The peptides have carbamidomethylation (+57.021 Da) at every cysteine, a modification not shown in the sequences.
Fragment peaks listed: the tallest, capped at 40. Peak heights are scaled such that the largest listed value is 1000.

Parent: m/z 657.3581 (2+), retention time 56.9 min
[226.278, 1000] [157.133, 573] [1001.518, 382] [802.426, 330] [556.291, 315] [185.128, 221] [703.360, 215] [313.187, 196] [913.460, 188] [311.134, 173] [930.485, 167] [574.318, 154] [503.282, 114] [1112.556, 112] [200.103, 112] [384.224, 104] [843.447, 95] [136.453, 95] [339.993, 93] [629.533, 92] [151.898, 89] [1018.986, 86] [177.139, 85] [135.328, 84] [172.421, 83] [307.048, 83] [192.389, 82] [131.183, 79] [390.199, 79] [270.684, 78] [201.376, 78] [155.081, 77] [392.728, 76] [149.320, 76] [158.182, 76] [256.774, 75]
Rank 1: ALQAQVEALQDK
Confidence: 0.99
Molecular formula: C56H96N16O20
Calculated monoisotopic mass: 1312.6987 Da
Precursor mass error: +2.3 ppm
Explained intensity: 54%
Backbone bonds with an ion: 8 of 11
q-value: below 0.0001
Source protein: Uncharacterized protein (CHLRE_06g255100v5, A0A2K3DMB8)
Protein positions: 422-433
Organism: Chlamydomonas reinhardtii
Measured neutral mass: 1312.702 Da
Assignments: 157.13 a2; 1001.52 y9; 802.43 y7; 556.29 y10-H2O++; 185.13 b2; 703.36 y6; 313.19 b3; 913.46 y8-NH3; 930.49 y8; 574.32 y5; 503.28 y4; 1112.56 y10-NH3; 200.10 int(QA); 384.22 b4; 390.20 y3

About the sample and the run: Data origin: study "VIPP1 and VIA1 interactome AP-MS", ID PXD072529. Species listed for the study: Synechocystis sp. PCC 6803 and Chlamydomonas reinhardtii. Experimental condition: extract: co-immunoprecipitation eluate, in-gel trypsin digest. Protein cleavage by trypsin. The technique used to fragment the peptides was HCD.